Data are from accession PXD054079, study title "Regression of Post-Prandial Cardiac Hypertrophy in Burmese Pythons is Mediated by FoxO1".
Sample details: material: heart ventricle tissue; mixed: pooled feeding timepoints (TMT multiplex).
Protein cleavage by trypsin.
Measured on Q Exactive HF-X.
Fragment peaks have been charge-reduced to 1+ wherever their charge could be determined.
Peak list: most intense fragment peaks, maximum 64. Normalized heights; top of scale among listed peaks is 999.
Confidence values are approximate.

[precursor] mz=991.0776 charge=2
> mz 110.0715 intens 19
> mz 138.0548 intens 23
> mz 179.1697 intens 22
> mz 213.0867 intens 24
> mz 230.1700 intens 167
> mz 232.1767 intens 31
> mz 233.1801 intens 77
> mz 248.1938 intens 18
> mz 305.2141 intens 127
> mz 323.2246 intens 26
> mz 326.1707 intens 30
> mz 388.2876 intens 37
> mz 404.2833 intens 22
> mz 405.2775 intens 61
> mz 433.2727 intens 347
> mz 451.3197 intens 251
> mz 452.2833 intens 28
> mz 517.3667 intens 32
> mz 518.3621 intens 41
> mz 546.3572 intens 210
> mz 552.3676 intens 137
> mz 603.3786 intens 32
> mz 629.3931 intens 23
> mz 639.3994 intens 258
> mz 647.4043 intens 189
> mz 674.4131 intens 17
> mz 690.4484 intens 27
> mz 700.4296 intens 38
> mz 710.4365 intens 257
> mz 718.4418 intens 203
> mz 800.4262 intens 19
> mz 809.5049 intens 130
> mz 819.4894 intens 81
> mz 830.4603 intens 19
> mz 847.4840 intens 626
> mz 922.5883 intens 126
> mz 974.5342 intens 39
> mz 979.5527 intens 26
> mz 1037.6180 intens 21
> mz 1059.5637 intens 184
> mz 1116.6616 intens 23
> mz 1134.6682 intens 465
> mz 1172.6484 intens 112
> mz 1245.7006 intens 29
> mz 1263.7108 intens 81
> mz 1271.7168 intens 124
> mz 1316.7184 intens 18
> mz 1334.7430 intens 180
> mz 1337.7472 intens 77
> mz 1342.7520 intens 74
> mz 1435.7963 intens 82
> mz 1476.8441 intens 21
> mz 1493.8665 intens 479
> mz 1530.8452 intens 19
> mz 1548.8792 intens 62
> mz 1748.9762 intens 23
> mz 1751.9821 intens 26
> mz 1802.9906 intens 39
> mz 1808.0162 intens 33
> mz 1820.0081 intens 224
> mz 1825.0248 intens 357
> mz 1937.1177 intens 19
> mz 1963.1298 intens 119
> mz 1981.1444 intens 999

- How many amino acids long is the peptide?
  The peptide is 13 residues long.

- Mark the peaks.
  y1 at 451.3197, y2 at 552.3676, y3 at 639.3994, y4 at 710.4365, y5 at 809.5049, y6 at 922.5883, y7 at 1037.6180, y8 at 1134.6682, y9 at 1263.7108, y10 at 1334.7430, y11 at 1435.7963, y12 at 1548.8792, b1 at 433.2727, b2 at 546.3572, b3 at 647.4043, b4 at 718.4418, b5 at 847.4840, b7 at 1059.5637, b8 at 1172.6484, b9 at 1271.7168, b10 at 1342.7520, b12 at 1530.8452, y8-H2O at 1116.6616, y9-H2O at 1245.7006, b3-H2O at 629.3931, b4-H2O at 700.4296, b5-NH3 at 830.4603, a1 at 405.2775, a2 at 518.3621, a4 at 690.4484, a5 at 819.4894, parent at 1981.1444, int. PD at 213.0867, int. PDI at 326.1707, cleaved tag at 305.2141

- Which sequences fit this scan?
  [TMTpro]-QLTAEPDIVASTK[TMTpro]
Reliability: secure

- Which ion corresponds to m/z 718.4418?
  Ion: b4. m/z: 718.4418. Corresponds to the first 4 residues (QLTA), charge 1+.

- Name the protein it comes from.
  WD repeat-containing protein 44 (WDR44, A0A9F5IXM8), residues 297 to 309.

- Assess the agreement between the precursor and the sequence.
  Compared with the calculated m/z (991.0767), the error amounts to +0.9 ppm.